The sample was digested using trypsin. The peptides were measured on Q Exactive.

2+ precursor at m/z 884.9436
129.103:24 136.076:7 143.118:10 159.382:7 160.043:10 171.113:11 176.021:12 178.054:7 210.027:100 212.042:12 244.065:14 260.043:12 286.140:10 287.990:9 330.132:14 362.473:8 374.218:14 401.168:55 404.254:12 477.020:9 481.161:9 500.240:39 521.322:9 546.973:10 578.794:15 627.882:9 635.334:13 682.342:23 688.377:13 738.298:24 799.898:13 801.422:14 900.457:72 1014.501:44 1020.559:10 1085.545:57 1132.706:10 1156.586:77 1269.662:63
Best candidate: AVDDVIAANPDKADQAR, 99%
Mods: none
Elemental formula: C73H121N23O28
Monoisotopic mass: 1767.8751 Da
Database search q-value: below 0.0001
Neutral mass: 1767.873 Da
Order not shown by the fragments: A1-V2, P10-D11, K12-D14, Q15-R17
Ions assigned: 143.12 (a2) | 171.11 (b2) | 286.14 (b3) | 330.13 (int(VDD)) | 374.22 (y3) | 401.17 (b4) | 500.24 (b5) | 578.79 (y11^2+) | 635.33 (y12^2+) | 688.38 (y6) | 799.90 (y15^2+) | 900.46 (y8) | 1014.50 (y9) | 1085.55 (y10) | 1156.59 (y11) | 1269.66 (y12)